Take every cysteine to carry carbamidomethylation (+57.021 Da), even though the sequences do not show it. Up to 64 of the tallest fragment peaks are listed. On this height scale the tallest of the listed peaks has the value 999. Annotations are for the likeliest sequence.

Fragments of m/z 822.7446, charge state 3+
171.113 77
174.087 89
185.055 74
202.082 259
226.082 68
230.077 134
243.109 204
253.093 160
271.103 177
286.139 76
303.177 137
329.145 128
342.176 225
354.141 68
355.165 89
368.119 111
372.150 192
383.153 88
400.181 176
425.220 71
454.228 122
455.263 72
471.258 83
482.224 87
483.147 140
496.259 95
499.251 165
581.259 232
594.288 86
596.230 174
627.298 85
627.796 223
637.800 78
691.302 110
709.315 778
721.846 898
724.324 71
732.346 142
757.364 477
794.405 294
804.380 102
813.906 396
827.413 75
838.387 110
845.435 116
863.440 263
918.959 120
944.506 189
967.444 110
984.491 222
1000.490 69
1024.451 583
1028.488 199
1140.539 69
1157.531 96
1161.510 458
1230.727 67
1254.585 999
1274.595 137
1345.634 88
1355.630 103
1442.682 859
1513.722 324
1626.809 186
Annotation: y12^2 at 721.846; y12 at 1442.682; y8 at 1024.451; y13^2 at 757.364; y9 at 1161.510; y14^2 at 813.906; y13 at 1513.722; y15^2 at 863.440; internal DN-CO at 202.082; y9^2 at 581.259; internal VNQ at 342.176; y17^2 at 984.491; internal NQ at 243.109; y14 at 1626.809; b4 at 400.181; b5 at 499.251; y10 at 1274.595; y2 at 303.177; internal DN at 230.077; internal VDN at 329.145; y16-NH3^2 at 918.959; y6 at 838.387; y11 at 1345.634; b4-NH3 at 383.153; b5-NH3 at 482.224; a5 at 471.258; y10^2 at 637.800; b2 at 171.113; b3 at 286.139; internal NQVI at 455.263; b7-NH3 at 724.324
Sequence: AVDNVNQVIAPALHGECVFEQR (99%)
Modifications: only the fixed ones | Elemental formula: C106H168N32O34S | Precursor error: -0.1 ppm | Bond coverage: 14 of 21 | Order not fixed by the main ion series: A1-V2, N6-Q7, G15-E16, C17-E20, Q21-R22

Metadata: The sample analysed here came from Segatella baroniae B14. Experimental condition: strain: B14; material: cells; medium: M2-B. Digestion protease: trypsin. Data were collected with HCD fragmentation on Q Exactive HF.